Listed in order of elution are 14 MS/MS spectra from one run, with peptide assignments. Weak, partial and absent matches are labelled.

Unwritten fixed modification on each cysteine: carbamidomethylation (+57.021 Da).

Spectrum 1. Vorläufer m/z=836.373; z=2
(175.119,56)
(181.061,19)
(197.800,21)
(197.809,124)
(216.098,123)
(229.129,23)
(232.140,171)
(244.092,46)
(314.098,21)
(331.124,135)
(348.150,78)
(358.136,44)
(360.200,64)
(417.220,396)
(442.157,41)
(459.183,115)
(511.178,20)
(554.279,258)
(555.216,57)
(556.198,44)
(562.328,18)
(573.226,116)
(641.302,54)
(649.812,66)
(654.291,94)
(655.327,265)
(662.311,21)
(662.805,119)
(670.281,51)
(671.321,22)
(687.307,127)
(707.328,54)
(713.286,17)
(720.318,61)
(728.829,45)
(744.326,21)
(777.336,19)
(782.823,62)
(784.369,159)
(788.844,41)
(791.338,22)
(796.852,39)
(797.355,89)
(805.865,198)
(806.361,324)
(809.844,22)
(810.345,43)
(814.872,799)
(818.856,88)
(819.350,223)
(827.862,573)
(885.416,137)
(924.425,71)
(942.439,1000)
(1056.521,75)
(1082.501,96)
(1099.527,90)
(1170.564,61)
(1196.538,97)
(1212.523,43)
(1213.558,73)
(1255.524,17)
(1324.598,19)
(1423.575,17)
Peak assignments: 175.119 [y1], 232.140 [y2], 360.200 [y3], 417.220 [y4], 554.279 [y5], 655.327 [y6], 784.369 [y7], 885.416 [y8], 942.439 [y9], 1099.527 [y10], 1213.558 [y11], 671.321 [y12²⁺], 728.829 [y13²⁺], 216.098 [b2], 331.124 [b3], 459.183 [b4], 573.226 [b5], 1255.524 [b11], 924.425 [y9-H2O], 1082.501 [y10-NH3], 1196.538 [y11-NH3], 1324.598 [y12-NH3], 662.311 [y12-H2O²⁺], 662.805 [y12-NH3²⁺], 720.318 [y13-NH3²⁺], 777.336 [y14-NH3²⁺], 314.098 [b3-NH3], 442.157 [b4-NH3], 555.216 [b5-H2O], 556.198 [b5-NH3], 713.286 [b6-NH3], 1423.575 [b13-NH3], 827.862 [p-NH3²⁺], 244.092 [int. DQ], 358.136 [int. NDQ]
Best candidate: TNDQNR[+0.9840]GTETHGQGR
Estimated probability: 99%
Chemical formula: C63H102N26O28
Theoretical neutral mass: 1670.7357 Da

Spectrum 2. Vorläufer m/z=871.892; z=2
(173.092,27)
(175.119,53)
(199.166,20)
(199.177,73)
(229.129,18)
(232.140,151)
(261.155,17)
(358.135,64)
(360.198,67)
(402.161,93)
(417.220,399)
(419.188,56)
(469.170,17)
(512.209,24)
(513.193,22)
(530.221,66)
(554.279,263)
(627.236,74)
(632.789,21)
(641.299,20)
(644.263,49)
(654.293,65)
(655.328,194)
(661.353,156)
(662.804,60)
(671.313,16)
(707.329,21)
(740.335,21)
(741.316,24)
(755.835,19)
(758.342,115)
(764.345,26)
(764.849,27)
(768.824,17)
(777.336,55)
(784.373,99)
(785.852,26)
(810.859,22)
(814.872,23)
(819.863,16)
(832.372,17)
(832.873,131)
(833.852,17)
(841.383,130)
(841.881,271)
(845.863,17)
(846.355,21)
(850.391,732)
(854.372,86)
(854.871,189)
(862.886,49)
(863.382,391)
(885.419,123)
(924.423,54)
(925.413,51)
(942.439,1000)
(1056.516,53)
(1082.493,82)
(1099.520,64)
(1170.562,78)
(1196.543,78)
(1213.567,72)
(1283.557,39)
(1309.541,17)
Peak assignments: 175.119 [y1], 232.140 [y2], 360.198 [y3], 417.220 [y4], 554.279 [y5], 655.328 [y6], 784.373 [y7], 885.419 [y8], 942.439 [y9], 1099.520 [y10], 1213.567 [y11], 671.313 [y12²⁺], 785.852 [y14²⁺], 173.092 [b2], 402.161 [b4], 530.221 [b5], 644.263 [b6], 924.423 [y9-H2O], 925.413 [y9-NH3], 1082.493 [y10-NH3], 1196.543 [y11-NH3], 662.804 [y12-NH3²⁺], 777.336 [y14-NH3²⁺], 512.209 [b5-H2O], 513.193 [b5-NH3], 627.236 [b6-NH3], 1309.541 [b12-NH3], 862.886 [p-H2O²⁺], 863.382 [p-NH3²⁺], 358.135 [int. NDQ]
Best candidate: ATNDQNR[+0.9840]GTETHGQGR
Estimated probability: 99%
Chemical formula: C66H107N27O29
Theoretical neutral mass: 1741.7728 Da

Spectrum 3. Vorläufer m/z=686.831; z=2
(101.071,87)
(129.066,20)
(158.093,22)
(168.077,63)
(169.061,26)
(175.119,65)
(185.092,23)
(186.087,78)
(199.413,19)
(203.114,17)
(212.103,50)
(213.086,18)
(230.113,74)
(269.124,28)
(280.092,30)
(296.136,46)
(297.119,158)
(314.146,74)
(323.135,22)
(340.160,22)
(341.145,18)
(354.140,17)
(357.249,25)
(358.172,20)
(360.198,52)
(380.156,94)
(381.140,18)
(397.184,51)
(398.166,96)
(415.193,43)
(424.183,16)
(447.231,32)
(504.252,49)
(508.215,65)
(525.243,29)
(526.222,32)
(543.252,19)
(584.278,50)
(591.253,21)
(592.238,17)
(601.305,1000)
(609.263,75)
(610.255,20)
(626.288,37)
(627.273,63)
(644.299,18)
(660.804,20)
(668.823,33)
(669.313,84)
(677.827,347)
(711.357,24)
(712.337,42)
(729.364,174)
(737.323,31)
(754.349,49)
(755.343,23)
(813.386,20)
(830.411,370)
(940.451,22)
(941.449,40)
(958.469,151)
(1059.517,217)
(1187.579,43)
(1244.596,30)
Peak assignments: 175.119 [y1], 360.198 [y3], 447.231 [y4], 504.252 [y5], 601.305 [y6], 729.364 [y7], 830.411 [y8], 958.469 [y9], 1059.517 [y10], 1187.579 [y11], 1244.596 [y12], 186.087 [b2], 314.146 [b3], 415.193 [b4], 543.252 [b5], 644.299 [b6], 584.278 [y6-NH3], 711.357 [y7-H2O], 712.337 [y7-NH3], 813.386 [y8-NH3], 940.451 [y9-H2O], 941.449 [y9-NH3], 168.077 [b2-H2O], 169.061 [b2-NH3], 296.136 [b3-H2O], 297.119 [b3-NH3], 397.184 [b4-H2O], 398.166 [b4-NH3], 525.243 [b5-H2O], 526.222 [b5-NH3], 626.288 [b6-H2O], 627.273 [b6-NH3], 754.349 [b7-H2O], 101.071 [a1], 158.093 [a2], 677.827 [p-H2O²⁺], 212.103 [int. QT-H2O], 230.113 [int. QT], 340.160 [int. QTQ-H2O], 358.172 [int. QTQ]
Best candidate: QGQTQTQPGSGQR
Estimated probability: 99%
Chemical formula: C53H89N21O22
Theoretical neutral mass: 1371.6491 Da

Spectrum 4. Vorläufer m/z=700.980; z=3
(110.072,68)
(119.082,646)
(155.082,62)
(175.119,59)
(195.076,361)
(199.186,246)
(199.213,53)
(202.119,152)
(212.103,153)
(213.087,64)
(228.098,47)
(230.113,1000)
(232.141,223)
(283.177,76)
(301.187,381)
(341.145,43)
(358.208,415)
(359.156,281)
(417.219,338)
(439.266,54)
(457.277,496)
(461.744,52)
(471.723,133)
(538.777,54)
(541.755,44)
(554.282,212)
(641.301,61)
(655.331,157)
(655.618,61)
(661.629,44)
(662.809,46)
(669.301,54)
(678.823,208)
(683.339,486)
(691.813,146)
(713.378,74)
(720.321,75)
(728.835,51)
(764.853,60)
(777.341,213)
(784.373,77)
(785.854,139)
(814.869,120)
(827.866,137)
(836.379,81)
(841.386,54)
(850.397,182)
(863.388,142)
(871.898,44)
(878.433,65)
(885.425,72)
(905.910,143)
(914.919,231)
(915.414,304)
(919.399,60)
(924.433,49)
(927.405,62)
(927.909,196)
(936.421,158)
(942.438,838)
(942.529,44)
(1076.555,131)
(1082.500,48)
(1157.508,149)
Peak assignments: 175.119 [y1], 232.141 [y2], 417.219 [y4], 554.282 [y5], 655.331 [y6], 784.373 [y7], 885.425 [y8], 942.438 [y9], 471.723 [y9²⁺], 728.835 [y13²⁺], 785.854 [y14²⁺], 836.379 [y15²⁺], 871.898 [y16²⁺], 936.421 [y17²⁺], 230.113 [b2], 359.156 [b3], 924.433 [y9-H2O], 662.809 [y12-NH3²⁺], 720.321 [y13-NH3²⁺], 777.341 [y14-NH3²⁺], 827.866 [y15-NH3²⁺], 863.388 [y16-NH3²⁺], 927.405 [y17-H2O²⁺], 927.909 [y17-NH3²⁺], 212.103 [b2-H2O], 213.087 [b2-NH3], 341.145 [b3-H2O], 202.119 [a2], 110.072 [immonium H]
Best candidate: TQEATNDQ[+0.9840]NRGTETHGQGR
Estimated probability: 45%
Other possibilities: TQEATNDQN[+0.9840]RGTETHGQGR (confidence 40%); TQEATNDQNR[+0.9840]GTETHGQGR (confidence 15%)
Same sequence; the site is what is uncertain.

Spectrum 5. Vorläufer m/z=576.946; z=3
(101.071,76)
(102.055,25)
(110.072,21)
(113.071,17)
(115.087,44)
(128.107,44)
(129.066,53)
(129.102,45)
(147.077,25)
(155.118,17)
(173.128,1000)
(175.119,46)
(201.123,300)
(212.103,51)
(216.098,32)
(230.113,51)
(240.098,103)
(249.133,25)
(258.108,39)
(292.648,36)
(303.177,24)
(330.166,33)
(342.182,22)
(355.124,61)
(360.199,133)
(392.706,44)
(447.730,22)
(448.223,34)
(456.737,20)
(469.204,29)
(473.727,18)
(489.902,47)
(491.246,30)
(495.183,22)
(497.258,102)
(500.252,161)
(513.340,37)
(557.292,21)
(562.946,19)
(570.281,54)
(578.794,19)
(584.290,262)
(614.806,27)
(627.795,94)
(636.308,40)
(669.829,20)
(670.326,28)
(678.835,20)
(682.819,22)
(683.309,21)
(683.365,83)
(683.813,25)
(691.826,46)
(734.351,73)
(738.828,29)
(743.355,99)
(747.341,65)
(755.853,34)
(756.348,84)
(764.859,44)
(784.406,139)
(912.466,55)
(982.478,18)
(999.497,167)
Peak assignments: 175.119 [y1], 303.177 [y3], 360.199 [y4], 497.258 [y5], 249.133 [y5²⁺], 584.290 [y6], 292.648 [y6²⁺], 342.182 [y7²⁺], 784.406 [y8], 392.706 [y8²⁺], 912.466 [y9], 456.737 [y9²⁺], 999.497 [y10], 500.252 [y10²⁺], 578.794 [y11²⁺], 636.308 [y12²⁺], 764.859 [y14²⁺], 201.123 [b2], 330.166 [b3], 447.730 [y9-H2O²⁺], 448.223 [y9-NH3²⁺], 982.478 [y10-NH3], 491.246 [y10-H2O²⁺], 570.281 [y11-NH3²⁺], 627.795 [y12-NH3²⁺], 691.826 [y13-NH3²⁺], 755.853 [y14-H2O²⁺], 756.348 [y14-NH3²⁺], 173.128 [a2], 129.066 [int. GA], 212.103 [int. QT-H2O], 216.098 [int. SQ], 230.113 [int. QT], 240.098 [int. EQ-H2O], 258.108 [int. EQ], 101.071 [immonium Q], 102.055 [immonium E], 110.072 [immonium H]
Best candidate: TVEQDR[+0.9840]SQTVSHGGAR
Estimated probability: 98%
Chemical formula: C68H113N25O28
Theoretical neutral mass: 1727.8187 Da

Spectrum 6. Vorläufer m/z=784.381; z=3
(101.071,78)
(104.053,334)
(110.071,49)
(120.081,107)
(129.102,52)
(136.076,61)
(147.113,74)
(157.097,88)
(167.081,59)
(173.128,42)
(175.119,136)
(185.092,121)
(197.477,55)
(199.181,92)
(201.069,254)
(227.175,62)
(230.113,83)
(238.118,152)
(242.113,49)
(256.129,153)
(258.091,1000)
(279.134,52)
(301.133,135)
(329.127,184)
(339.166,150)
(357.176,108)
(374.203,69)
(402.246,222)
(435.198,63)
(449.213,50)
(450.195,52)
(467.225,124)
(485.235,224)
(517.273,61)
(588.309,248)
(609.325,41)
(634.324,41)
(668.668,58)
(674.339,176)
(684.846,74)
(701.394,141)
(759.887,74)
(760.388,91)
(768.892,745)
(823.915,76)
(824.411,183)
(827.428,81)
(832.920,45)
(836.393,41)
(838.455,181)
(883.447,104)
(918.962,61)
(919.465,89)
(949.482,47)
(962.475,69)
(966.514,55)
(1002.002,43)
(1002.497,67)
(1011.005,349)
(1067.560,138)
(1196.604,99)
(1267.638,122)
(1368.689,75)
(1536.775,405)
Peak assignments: 175.119 [y1], 402.246 [y3], 517.273 [y4], 588.309 [y5], 701.394 [y6], 838.455 [y7], 966.514 [y8], 1067.560 [y9], 1196.604 [y10], 1267.638 [y11], 634.324 [y11²⁺], 1368.689 [y12], 684.846 [y12²⁺], 1536.775 [y14], 768.892 [y14²⁺], 832.920 [y15²⁺], 883.447 [y16²⁺], 918.962 [y17²⁺], 962.475 [y18²⁺], 1011.005 [y19²⁺], 674.339 [y19³⁺], 949.482 [y8-NH3], 759.887 [y14-H2O²⁺], 823.915 [y15-H2O²⁺], 824.411 [y15-NH3²⁺], 1002.002 [y19-H2O²⁺], 1002.497 [y19-NH3²⁺], 157.097 [int. PS-CO], 167.081 [int. PS-H2O], 185.092 [int. PS], 230.113 [int. TQ], 238.118 [int. APS-H2O], 256.129 [int. APS], 357.176 [int. PSAT], 485.235 [int. PSATQ], 101.071 [immonium Q], 110.071 [immonium H], 760.388 [y14-H2O²⁺ isotope], 919.465 [y17²⁺ isotope]
Best candidate: [+42.0106]-CGAPSATQPATAETQHIADQVR
Estimated probability: 90%
Chemical formula: C96H155N31O36S
Theoretical neutral mass: 2350.0972 Da

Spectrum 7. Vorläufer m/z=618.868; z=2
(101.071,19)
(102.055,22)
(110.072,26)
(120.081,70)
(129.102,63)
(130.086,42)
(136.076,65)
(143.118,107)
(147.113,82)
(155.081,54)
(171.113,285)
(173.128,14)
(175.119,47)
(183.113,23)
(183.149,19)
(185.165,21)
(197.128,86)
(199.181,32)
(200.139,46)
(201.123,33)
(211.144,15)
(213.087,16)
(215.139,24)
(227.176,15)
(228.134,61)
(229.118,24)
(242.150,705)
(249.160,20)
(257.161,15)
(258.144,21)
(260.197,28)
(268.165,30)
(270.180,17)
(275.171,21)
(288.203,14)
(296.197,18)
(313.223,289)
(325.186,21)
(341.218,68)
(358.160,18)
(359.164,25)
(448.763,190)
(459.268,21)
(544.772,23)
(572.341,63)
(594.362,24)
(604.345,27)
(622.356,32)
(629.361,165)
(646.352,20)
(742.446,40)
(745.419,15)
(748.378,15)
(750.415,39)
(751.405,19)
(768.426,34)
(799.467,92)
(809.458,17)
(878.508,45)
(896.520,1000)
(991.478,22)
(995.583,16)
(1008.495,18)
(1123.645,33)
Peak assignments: 147.113 [y1], 275.171 [y2], 572.341 [y5], 629.361 [y6], 742.446 [y7], 799.467 [y8], 896.520 [y9], 448.763 [y9²⁺], 995.583 [y10], 1123.645 [y12], 171.113 [b2], 242.150 [b3], 341.218 [b4], 129.102 [y1-H2O], 130.086 [y1-NH3], 257.161 [y2-H2O], 258.144 [y2-NH3], 878.508 [y9-H2O], 143.118 [a2], 313.223 [a4], 155.081 [int. PG], 173.128 [int. SL-CO], 183.113 [int. SL-H2O], 197.128 [int. VP], 201.123 [int. SL], 228.134 [int. GAV], 268.165 [int. AVP], 325.186 [int. GAVP], 101.071 [immonium Q]
Best candidate: IGAVPGIGPSLQK
Estimated probability: 99%
Chemical formula: C56H97N15O16
Theoretical neutral mass: 1235.7238 Da

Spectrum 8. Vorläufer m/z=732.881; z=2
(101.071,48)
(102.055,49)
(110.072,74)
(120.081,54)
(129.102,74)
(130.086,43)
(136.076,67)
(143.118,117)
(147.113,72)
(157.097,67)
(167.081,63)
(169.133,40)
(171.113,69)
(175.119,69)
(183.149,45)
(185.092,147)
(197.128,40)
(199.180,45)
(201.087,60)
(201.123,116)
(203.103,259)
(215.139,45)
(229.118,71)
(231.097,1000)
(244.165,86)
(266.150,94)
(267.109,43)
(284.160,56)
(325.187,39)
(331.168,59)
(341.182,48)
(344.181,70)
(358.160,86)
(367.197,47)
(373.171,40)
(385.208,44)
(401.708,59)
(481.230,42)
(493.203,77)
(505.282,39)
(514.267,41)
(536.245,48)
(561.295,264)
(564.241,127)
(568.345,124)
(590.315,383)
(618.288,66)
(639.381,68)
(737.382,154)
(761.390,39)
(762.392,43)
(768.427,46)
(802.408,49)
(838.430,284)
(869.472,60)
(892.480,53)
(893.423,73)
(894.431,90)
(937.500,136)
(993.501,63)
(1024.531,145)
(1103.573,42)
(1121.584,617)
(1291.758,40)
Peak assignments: 147.113 [y1], 590.315 [y6], 737.382 [y7], 838.430 [y8], 937.500 [y9], 1024.531 [y10], 1121.584 [y11], 561.295 [y11²⁺], 231.097 [b2], 344.181 [b3], 129.102 [y1-H2O], 130.086 [y1-NH3], 1103.573 [y11-H2O], 203.103 [a2], 157.097 [int. PS-CO], 167.081 [int. PS-H2O], 185.092 [int. PS], 201.123 [int. VT], 266.150 [int. PSV-H2O], 284.160 [int. PSV], 385.208 [int. PSVT], 120.081 [immonium F]
Best candidate: TQ[+0.9840]IPSVTFPSASTK
Estimated probability: 99%
Chemical formula: C65H105N15O23
Theoretical neutral mass: 1463.7508 Da

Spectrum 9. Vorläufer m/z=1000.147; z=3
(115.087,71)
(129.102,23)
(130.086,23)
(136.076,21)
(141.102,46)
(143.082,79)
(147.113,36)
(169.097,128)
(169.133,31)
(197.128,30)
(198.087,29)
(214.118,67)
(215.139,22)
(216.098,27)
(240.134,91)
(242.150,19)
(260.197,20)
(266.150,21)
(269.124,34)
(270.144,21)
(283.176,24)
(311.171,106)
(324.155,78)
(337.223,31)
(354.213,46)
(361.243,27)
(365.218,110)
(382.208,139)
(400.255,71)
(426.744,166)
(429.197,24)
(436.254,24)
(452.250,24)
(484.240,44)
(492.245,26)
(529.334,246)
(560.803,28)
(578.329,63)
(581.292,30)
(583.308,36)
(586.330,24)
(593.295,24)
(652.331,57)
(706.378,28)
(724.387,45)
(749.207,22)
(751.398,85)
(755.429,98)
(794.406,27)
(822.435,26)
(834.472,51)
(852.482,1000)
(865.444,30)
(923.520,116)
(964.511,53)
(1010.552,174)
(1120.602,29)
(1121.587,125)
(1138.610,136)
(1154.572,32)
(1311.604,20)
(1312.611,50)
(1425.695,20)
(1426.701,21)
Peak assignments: 147.113 [y1], 260.197 [y2], 361.243 [y3], 529.334 [y5], 755.429 [y7], 852.482 [y8], 426.744 [y8²⁺], 923.520 [y9], 1010.552 [y10], 1138.610 [y11], 865.444 [b9], 129.102 [y1-H2O], 130.086 [y1-NH3], 834.472 [y8-H2O], 1120.602 [y11-H2O], 1121.587 [y11-NH3], 560.803 [y11-H2O²⁺], 141.102 [int. PA-CO], 169.097 [int. PA], 169.133 [int. PV-CO], 197.128 [int. PV], 198.087 [int. QS-H2O], 215.139 [int. TL], 216.098 [int. QS], 242.150 [int. IQ], 266.150 [int. PAP], 270.144 [int. PAT], 324.155 [int. PPE], 365.218 [int. PAPV], 452.250 [int. PAPVS], 484.240 [int. PVSEA], 492.245 [int. PPEPA], 581.292 [int. PAPVSE], 583.308 [int. PVSEAV], 593.295 [int. PPEPAT]
Best candidate: [+43.0058]-APAPVSEAVCRTSMCSIQSAPPEPATLK
Estimated probability: 90%
Chemical formula: C125H208N36O43S3
Theoretical neutral mass: 2997.4358 Da

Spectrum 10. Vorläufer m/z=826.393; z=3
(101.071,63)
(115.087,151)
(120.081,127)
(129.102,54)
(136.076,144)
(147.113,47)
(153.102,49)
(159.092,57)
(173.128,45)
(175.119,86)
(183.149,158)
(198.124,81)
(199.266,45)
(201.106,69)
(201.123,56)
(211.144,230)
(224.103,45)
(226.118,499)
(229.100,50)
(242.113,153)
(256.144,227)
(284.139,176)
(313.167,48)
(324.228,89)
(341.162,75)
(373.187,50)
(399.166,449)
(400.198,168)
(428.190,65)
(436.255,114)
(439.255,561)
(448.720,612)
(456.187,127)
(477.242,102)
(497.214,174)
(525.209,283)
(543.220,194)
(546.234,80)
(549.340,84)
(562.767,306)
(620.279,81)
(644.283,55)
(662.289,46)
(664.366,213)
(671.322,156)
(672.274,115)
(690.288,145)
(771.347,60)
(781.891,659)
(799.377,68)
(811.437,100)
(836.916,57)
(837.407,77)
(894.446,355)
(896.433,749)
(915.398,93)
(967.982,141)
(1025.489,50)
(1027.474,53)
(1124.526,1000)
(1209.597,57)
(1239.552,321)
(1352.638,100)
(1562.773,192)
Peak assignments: 175.119 [y1], 477.242 [y4], 671.322 [y6], 799.377 [y7], 400.198 [y7²⁺], 896.433 [y8], 448.720 [y8²⁺], 1027.474 [y9], 1124.526 [y10], 562.767 [y10²⁺], 1239.552 [y11], 620.279 [y11²⁺], 1352.638 [y12], 1562.773 [y14], 781.891 [y14²⁺], 894.446 [y16²⁺], 967.982 [y17²⁺], 1025.489 [y18²⁺], 242.113 [b3], 428.190 [b4], 543.220 [b5], 690.288 [b6], 915.398 [b8], 836.916 [y15-H2O²⁺], 837.407 [y15-NH3²⁺], 224.103 [b3-H2O], 525.209 [b5-H2O], 672.274 [b6-H2O], 662.289 [a6], 183.149 [int. PL-CO], 198.124 [int. PQ-CO], 201.106 [int. PM-CO], 211.144 [int. PL], 226.118 [int. PQ], 229.100 [int. PM], 256.144 [int. PW-CO], 284.139 [int. PW], 324.228 [int. PLI], 341.162 [int. GPW], 373.187 [int. FPQ], 399.166 [int. PWD], 436.255 [int. PQPL], 439.255 [int. PLID], 456.187 [int. GPWD], 546.234 [int. PWDF], 549.340 [int. PQPLI], 664.366 [int. PQPLID], 771.347 [int. PWDFPQ], 101.071 [immonium Q], 120.081 [immonium F], 159.092 [immonium W]
Best candidate: SGPWDFPQPLIDPMPQGHSSQR
Estimated probability: 99%
Chemical formula: C110H161N31O33S
Theoretical neutral mass: 2476.1594 Da

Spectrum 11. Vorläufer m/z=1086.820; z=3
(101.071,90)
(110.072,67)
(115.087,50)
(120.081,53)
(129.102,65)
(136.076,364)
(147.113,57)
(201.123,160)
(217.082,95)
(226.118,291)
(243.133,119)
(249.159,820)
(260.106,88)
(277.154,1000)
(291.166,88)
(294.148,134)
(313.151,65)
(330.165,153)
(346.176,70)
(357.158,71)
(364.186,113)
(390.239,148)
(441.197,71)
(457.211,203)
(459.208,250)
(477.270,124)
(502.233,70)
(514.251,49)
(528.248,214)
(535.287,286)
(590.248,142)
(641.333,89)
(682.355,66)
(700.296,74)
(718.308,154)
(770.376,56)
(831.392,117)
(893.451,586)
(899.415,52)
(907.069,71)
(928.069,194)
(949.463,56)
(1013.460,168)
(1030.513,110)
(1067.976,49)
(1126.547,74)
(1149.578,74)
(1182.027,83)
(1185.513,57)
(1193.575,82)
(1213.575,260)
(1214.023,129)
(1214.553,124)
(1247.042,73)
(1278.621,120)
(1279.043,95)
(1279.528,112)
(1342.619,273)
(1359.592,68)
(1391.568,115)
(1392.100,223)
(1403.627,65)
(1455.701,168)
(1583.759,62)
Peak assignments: 147.113 [y1], 291.166 [y3], 535.287 [y5], 682.355 [y6], 893.451 [y8], 1030.513 [y9], 1193.575 [y10], 1067.976 [y18²⁺], 1279.043 [y22²⁺], 277.154 [b2], 390.239 [b3], 477.270 [b4], 129.102 [y1-H2O], 1247.042 [y22-CH4SO²⁺], 249.159 [a2], 201.123 [int. IS], 217.082 [int. DT], 226.118 [int. PQ], 313.151 [int. SPQ], 346.176 [int. YIS-H2O], 364.186 [int. YIS], 101.071 [immonium Q], 110.072 [immonium H], 120.081 [immonium F], 136.076 [immonium Y]
Best candidate: IYISPQM[+15.9949]GSMTFEDTSNFYHPNFPFSGK
Estimated probability: 55%
Other possibilities: IYISPQMGSM[+15.9949]TFEDTSNFYHPNFPFSGK (confidence 35%)
Same sequence; the site is what is uncertain.

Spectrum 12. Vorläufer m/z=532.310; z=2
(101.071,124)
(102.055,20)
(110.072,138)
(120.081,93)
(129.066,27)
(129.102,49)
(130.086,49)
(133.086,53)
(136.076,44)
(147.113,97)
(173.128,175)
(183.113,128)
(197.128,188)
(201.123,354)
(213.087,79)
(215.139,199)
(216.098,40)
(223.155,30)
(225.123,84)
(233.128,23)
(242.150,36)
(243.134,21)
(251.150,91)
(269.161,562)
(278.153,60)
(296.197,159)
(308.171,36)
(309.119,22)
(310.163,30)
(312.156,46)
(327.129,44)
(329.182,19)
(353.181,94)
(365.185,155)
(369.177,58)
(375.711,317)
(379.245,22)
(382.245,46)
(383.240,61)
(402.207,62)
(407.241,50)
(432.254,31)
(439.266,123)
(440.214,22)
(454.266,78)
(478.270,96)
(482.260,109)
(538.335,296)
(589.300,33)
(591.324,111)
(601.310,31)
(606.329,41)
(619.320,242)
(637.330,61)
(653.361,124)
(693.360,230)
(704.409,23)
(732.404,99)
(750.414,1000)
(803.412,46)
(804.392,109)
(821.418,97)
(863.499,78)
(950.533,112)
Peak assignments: 269.161 [y2], 382.245 [y3], 439.266 [y4], 538.335 [y5], 653.361 [y6], 750.414 [y7], 375.711 [y7²⁺], 863.499 [y8], 432.254 [y8²⁺], 950.533 [y9], 201.123 [b2], 251.150 [y2-H2O], 732.404 [y7-H2O], 183.113 [b2-H2O], 296.197 [b3-H2O], 173.128 [a2], 213.087 [int. PD], 308.171 [int. GLH], 312.156 [int. PDV], 369.177 [int. PDVG], 407.241 [int. VGLH], 482.260 [int. PDVGL], 619.320 [int. PDVGLH], 110.072 [immonium H]
Best candidate: ISIPDVGLHL
Estimated probability: 99%
Chemical formula: C49H82N12O14
Theoretical neutral mass: 1062.6073 Da

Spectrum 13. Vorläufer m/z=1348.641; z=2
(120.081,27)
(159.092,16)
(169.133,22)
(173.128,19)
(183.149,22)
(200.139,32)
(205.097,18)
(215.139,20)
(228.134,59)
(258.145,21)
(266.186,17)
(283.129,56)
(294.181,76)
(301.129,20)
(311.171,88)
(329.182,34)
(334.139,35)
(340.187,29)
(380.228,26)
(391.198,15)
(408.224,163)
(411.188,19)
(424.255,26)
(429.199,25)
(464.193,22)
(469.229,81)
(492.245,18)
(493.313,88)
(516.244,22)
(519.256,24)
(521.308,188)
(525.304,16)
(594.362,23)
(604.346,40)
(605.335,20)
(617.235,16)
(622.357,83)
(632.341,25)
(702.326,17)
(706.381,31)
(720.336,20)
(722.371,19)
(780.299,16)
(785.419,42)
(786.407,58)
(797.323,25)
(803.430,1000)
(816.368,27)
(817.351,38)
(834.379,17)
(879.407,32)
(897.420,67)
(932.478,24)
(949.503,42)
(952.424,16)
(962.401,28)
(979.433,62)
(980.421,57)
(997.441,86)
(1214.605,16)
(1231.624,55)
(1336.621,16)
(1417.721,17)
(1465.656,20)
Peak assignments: 283.129 [y2], 706.381 [y6], 803.430 [y7], 932.478 [y8], 1231.624 [y11], 258.145 [b3], 720.336 [b6], 834.379 [b7], 997.441 [b8], 1336.621 [b11], 1465.656 [b12], 492.245 [y4-H2O], 785.419 [y7-H2O], 786.407 [y7-NH3], 1214.605 [y11-NH3], 516.244 [b5-H2O], 702.326 [b6-H2O], 816.368 [b7-H2O], 817.351 [b7-NH3], 979.433 [b8-H2O], 980.421 [b8-NH3], 173.128 [a2], 200.139 [int. NL-CO], 205.097 [int. GF], 215.139 [int. LT], 228.134 [int. NL], 294.181 [int. PPV], 301.129 [int. WN], 311.171 [int. PVN], 329.182 [int. NLT], 334.139 [int. GFE], 340.187 [int. PLE], 408.224 [int. PPVN], 424.255 [int. PVNL], 429.199 [int. EPTT], 464.193 [int. WNY], 469.229 [int. PLEE], 521.308 [int. PPVNL], 525.304 [int. PVNLT], 622.357 [int. PPVNLT], 120.081 [immonium F], 159.092 [immonium W]
Best candidate: SIGFEWNYPLEEPTTEPPVNLTY
Estimated probability: 90%
Chemical formula: C126H178N26O40
Theoretical neutral mass: 2695.2694 Da

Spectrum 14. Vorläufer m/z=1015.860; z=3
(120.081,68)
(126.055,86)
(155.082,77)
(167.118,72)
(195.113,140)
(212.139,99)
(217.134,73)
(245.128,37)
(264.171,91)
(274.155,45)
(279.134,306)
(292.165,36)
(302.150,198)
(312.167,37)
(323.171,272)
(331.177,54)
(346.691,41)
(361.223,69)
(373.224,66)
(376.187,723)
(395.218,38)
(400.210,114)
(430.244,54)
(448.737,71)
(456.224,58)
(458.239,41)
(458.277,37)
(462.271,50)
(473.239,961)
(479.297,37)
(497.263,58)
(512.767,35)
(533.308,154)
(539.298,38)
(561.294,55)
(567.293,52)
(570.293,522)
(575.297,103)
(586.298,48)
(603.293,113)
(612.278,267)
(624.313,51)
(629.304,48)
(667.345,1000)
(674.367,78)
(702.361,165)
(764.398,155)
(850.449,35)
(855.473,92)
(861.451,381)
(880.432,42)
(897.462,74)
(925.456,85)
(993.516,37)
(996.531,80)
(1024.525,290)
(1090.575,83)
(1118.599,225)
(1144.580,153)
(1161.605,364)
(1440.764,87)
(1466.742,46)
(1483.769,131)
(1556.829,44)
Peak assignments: 279.134 [y2], 376.187 [y3], 473.239 [y4], 570.293 [y5], 667.345 [y6], 764.398 [y7], 861.451 [y8], 155.082 [b2], 312.167 [b3], 629.304 [b6], 880.432 [b9], 1090.575 [b11], 1161.605 [b12], 1483.769 [b15], 612.278 [b6-NH3], 1144.580 [b12-NH3], 1466.742 [b15-NH3], 167.118 [int. PP-CO], 195.113 [int. PP], 217.134 [int. PF-CO], 245.128 [int. PF], 292.165 [int. PPP], 302.150 [int. PFG], 323.171 [int. PPQ], 456.224 [int. PFGPG], 462.271 [int. PPGPL], 533.308 [int. PPGPLA], 567.293 [int. PPQPF], 603.293 [int. PFGPGF], 624.313 [int. PPQPFG], 120.081 [immonium F]
Best candidate: GPR[+0.9840]GPYPPGPLAPPQPFGPGFVPPPPPPPY
Estimated probability: 90%
Chemical formula: C151H209N33O35
Theoretical neutral mass: 3044.5589 Da

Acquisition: Sample origin: Homo sapiens. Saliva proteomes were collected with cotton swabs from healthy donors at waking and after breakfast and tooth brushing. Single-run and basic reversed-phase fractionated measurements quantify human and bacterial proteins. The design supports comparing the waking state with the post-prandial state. Ion dissociation was performed by HCD.